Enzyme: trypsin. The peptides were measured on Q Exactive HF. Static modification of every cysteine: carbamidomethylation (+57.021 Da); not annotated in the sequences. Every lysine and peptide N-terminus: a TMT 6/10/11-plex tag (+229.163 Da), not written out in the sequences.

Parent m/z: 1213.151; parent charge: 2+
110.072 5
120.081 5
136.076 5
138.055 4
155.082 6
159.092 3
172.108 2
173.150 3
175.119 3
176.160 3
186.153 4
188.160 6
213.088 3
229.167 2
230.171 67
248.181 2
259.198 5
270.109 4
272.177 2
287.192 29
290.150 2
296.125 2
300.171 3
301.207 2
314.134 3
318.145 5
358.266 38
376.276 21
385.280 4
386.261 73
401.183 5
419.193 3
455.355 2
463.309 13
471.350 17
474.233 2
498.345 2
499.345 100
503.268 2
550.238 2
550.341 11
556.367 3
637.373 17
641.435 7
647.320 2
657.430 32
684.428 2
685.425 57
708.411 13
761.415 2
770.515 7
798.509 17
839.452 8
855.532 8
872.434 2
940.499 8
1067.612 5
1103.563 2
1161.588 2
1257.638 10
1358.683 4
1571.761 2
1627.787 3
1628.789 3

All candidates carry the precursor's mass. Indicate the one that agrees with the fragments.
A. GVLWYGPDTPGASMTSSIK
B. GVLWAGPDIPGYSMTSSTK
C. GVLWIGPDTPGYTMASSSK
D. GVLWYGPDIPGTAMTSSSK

Answer: C

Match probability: 0.99
Assignments: 136.076 is immonium Y | 155.082 is internal-GP | 159.092 is immonium W | 213.088 is internal-PD | 230.171 is whole tag | 259.198 is a1 | 270.109 is internal-GPD | 272.177 is internal-LW-CO | 287.192 is b1 | 296.125 is internal-PDT-H2O | 300.171 is internal-LW | 314.134 is internal-PDT | 318.145 is internal-PGY | 358.266 is a2 | 376.276 is y1 | 386.261 is b2 | 419.193 is internal-TPGY | 463.309 is y2 | 471.350 is a3 | 499.345 is b3 | 550.238 is internal-PGYTM | 550.341 is y3 | 637.373 is y4 | 657.430 is a4 | 685.425 is b4 | 708.411 is y5 | 770.515 is a5 | 798.509 is b5 | 839.452 is y6 | 855.532 is b6 | 940.499 is y7 | 1067.612 is b8 | 1103.563 is y8 | 1257.638 is y10 | 1358.683 is y11 | 1627.787 is y14 | 1628.789 is y14 isotope